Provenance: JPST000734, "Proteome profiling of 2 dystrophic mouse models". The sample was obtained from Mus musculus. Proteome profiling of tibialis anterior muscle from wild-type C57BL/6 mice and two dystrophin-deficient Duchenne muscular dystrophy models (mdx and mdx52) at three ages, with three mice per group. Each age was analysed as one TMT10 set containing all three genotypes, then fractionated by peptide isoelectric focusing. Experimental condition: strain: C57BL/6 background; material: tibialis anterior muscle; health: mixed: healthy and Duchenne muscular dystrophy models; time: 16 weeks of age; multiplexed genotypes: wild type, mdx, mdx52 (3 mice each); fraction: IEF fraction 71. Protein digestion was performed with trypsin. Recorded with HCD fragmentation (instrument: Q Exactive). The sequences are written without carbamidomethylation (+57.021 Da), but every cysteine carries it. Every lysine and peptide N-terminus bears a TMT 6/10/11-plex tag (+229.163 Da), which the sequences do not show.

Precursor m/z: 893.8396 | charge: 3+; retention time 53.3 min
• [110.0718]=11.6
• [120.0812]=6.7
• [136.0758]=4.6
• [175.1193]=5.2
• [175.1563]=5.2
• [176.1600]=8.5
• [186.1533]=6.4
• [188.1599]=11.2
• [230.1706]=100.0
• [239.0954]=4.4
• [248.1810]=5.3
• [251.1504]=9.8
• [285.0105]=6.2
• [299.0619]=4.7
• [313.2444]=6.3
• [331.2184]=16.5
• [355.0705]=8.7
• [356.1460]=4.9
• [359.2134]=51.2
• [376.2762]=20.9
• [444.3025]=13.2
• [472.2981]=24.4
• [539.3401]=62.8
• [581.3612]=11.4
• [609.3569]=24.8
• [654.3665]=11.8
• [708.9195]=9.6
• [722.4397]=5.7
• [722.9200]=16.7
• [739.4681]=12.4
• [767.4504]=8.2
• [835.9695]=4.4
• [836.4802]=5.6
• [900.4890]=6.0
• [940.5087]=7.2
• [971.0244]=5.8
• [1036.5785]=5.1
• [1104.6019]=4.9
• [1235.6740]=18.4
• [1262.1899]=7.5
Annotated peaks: 376.2762: y(1) +K; 539.3401: y(2) +Y; 654.3665: y(3) +D; 767.4504: y(4) +I; 1235.6740: y(8); 1104.6019: y(13)^2; 359.2134: b(1) +E; 472.2981: b(2) +I; 609.3569: b(3) +H; 722.4397: b(4) +L; 940.5087: b(5) +W[Dioxidation]; 722.9200: b(7)^2 +FK; 835.9695: b(9)^2 +PE; 900.4890: b(10)^2 +E; 971.0244: y(11)-NH3^2; 331.2184: a(1); 444.3025: a(2); 581.3612: a(3); 251.1504: internal-IH; 356.1460: internal-PEE; 110.0718: immonium H; 120.0812: immonium F; 136.0758: immonium Y; 230.1706: intact tag
Possible identities:
1. EIHLW[Dioxidation]FKPEELIDYK (confidence 0.90)
Formula: C119[13C]12H198N23[15N]3O33 | Error: +1.5 ppm | Cleavages seen: 12 of 14 | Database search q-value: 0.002